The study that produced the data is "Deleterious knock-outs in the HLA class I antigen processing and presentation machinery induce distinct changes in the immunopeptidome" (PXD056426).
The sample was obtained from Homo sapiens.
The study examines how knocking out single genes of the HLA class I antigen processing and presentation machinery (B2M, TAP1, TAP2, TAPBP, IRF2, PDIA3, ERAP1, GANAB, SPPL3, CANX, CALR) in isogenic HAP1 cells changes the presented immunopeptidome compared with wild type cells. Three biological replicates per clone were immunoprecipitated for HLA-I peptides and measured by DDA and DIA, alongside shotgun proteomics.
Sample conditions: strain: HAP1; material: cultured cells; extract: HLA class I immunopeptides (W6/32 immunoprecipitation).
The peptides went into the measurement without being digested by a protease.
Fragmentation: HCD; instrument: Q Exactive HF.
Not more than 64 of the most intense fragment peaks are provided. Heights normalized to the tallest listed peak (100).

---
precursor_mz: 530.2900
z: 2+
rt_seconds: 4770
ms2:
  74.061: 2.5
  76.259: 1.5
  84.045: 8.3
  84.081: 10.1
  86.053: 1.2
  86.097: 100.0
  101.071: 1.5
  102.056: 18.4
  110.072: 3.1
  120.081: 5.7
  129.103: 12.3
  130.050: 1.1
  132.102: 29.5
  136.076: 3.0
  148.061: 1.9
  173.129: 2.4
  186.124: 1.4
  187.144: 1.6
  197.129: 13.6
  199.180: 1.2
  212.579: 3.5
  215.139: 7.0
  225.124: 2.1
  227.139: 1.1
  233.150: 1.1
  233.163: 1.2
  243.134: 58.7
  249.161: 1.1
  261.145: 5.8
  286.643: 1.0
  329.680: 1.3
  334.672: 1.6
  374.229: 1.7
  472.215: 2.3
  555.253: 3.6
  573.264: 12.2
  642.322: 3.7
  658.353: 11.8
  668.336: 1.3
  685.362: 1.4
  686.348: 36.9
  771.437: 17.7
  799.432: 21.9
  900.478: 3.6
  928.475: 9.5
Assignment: REGETIIEL, favoured; EDARTILEL, outside chance
More than one peptide fits the precursor and some of the fragments.
Neutral mass: 1058.565 Da
Explained peaks, taking the likeliest candidate: 74.061 immonium T, 84.045 immonium E-H2O, 86.097 immonium L/I, 102.056 immonium E, 132.102 y1, 187.144 int TI-CO, 197.129 int TI-H2O, 215.139 int TI, 243.134 y2-H2O, 261.145 y2, 334.672 b6-H2O(2+), 374.229 y3, 472.215 b4, 555.253 b5-H2O, 573.264 b5, 658.353 a6, 668.336 b6-H2O, 686.348 b6, 771.437 a7, 799.432 b7, 900.478 a8, 928.475 b8